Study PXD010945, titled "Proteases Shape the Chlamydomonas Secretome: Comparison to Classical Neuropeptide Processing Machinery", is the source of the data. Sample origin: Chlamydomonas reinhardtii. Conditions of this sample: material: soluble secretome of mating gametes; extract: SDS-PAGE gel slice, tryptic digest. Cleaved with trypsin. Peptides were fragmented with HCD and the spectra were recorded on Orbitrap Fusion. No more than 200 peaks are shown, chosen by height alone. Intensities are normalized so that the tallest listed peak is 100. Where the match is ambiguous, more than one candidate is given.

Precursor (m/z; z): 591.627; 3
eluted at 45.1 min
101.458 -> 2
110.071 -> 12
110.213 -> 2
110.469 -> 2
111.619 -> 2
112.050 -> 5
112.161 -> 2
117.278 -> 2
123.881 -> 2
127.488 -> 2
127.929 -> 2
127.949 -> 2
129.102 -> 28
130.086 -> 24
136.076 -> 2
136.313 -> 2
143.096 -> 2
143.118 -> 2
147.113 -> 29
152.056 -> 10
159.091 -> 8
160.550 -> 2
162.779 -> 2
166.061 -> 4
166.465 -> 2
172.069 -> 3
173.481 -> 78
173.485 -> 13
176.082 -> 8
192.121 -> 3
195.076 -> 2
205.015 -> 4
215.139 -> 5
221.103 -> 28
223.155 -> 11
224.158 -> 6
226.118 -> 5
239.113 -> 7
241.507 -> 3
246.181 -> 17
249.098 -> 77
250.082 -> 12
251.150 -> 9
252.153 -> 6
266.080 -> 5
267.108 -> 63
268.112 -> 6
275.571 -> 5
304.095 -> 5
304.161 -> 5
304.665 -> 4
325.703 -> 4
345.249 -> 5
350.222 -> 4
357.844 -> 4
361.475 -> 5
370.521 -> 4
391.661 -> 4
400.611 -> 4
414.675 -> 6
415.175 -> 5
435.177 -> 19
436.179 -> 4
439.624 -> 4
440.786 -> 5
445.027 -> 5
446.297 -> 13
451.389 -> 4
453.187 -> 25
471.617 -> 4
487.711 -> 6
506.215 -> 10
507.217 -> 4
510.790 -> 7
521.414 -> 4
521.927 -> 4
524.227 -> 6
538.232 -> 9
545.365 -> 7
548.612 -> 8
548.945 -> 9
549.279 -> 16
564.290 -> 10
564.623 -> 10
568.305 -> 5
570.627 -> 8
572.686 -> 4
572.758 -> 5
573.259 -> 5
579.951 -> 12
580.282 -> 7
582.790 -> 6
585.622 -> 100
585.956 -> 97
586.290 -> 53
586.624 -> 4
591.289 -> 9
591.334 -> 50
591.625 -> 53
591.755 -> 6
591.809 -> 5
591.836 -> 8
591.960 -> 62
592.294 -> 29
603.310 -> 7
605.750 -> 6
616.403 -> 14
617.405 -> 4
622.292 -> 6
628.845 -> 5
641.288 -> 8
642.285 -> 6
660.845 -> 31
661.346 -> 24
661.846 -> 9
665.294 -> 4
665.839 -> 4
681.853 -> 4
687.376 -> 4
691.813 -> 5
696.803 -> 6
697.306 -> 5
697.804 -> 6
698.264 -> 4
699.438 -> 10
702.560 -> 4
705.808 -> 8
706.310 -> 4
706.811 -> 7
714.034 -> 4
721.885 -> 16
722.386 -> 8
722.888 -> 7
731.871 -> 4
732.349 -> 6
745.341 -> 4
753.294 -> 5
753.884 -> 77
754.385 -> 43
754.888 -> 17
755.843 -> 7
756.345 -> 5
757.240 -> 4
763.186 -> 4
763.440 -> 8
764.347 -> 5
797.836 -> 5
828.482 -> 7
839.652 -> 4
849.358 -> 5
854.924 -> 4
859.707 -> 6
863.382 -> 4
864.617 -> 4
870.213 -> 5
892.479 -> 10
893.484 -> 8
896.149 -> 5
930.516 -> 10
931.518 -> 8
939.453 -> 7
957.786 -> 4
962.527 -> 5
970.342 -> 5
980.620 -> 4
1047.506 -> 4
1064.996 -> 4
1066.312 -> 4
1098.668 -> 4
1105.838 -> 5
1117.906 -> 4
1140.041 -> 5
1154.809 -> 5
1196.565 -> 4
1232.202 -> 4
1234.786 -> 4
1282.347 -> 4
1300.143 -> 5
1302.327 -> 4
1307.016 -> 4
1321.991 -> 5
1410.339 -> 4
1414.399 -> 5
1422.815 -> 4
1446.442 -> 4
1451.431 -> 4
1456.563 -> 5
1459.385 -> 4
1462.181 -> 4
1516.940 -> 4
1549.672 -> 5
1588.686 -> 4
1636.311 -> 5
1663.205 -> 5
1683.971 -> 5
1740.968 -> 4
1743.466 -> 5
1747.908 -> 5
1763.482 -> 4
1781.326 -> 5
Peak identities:
147.113,y1 +K
246.181,y2 +V
345.249,y3 +V
446.297,y4 +T
545.365,y5 +V
616.403,y6 +A
763.440,y7 +M(+15.99)
892.479,y8 +E
510.790,y9++ +K
568.305,y10++ +D
660.845,y12++ +AN
753.884,y13++ +W
548.612,y14+++ +H
267.108,b2 +EH
453.187,b3 +W
524.227,b4 +A
753.294,b6 +ND
764.347,b13++
129.102,y1-H2O
130.086,y1-NH3
215.139,y4-NH3++
699.438,y7-CH4SO
828.482,y8-CH4SO
628.845,y12-CH4SO++
721.885,y13-CH4SO++
249.098,b2-H2O
435.177,b3-H2O
506.215,b4-H2O
863.382,b7-H2O
605.750,b10-H2O++
705.808,b12-H2O++
239.113,a2
585.622,parent-H2O+++
591.625,parent+++
110.071,immonium H
159.091,immonium W
268.112,b2 isotope
436.179,b3-H2O isotope
507.217,b4-H2O isotope
548.945,y14+++ isotope
549.279,y14+++ 2nd isotope
585.956,parent-H2O+++ isotope
586.290,parent-H2O+++ 2nd isotope
586.624,parent-H2O+++ 3rd isotope
617.405,y6 isotope
661.346,y12++ isotope
661.846,y12++ 2nd isotope
706.310,b12-H2O++ isotope
722.386,y13-CH4SO++ isotope
722.888,y13-CH4SO++ 2nd isotope
754.385,y13++ isotope
754.888,y13++ 2nd isotope
893.484,y8 isotope
Potential peptides: {"EHWANDKEM(+15.99)AVTVVK": "almost certain, 99%"}
Formula: C77H121N21O25S
Calculated mass: 1771.8563 Da
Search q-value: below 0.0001
Protein's organism: Chlamydomonas reinhardtii
Residues the ladder does not order: none